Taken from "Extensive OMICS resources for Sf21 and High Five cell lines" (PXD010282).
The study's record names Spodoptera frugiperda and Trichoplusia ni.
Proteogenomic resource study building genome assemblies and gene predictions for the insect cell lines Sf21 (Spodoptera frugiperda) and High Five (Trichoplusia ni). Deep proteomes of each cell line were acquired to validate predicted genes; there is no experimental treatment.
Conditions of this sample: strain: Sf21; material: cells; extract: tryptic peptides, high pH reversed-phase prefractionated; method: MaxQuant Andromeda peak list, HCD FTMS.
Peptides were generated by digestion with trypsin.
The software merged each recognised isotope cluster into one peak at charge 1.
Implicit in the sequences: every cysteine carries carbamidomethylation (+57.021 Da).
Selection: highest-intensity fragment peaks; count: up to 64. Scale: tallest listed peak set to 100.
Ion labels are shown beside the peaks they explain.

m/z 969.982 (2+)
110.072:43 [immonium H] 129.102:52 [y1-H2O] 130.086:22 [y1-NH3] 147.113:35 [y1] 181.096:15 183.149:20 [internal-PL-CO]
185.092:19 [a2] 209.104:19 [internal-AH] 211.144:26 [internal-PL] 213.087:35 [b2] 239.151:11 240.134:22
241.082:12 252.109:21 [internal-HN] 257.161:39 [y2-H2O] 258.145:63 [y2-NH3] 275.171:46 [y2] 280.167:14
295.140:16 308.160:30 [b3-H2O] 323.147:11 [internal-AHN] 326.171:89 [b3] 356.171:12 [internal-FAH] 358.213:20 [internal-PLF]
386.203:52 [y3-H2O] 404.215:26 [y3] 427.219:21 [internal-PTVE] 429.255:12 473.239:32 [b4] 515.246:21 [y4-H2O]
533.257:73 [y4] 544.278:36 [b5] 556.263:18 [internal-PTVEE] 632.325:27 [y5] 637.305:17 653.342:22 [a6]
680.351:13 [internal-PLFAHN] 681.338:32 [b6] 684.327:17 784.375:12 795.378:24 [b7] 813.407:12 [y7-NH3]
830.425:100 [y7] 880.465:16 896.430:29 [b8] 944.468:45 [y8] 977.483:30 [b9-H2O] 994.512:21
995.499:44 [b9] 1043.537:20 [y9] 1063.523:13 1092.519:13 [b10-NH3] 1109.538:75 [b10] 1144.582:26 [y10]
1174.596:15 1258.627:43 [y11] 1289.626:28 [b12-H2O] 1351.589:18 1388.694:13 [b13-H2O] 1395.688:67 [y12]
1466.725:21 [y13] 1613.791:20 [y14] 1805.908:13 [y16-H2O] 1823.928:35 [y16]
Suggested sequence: DPLFAHNTVNPTVEEQK
Confidence in the match: 0.99
Calculated mass: 1937.9483 Da; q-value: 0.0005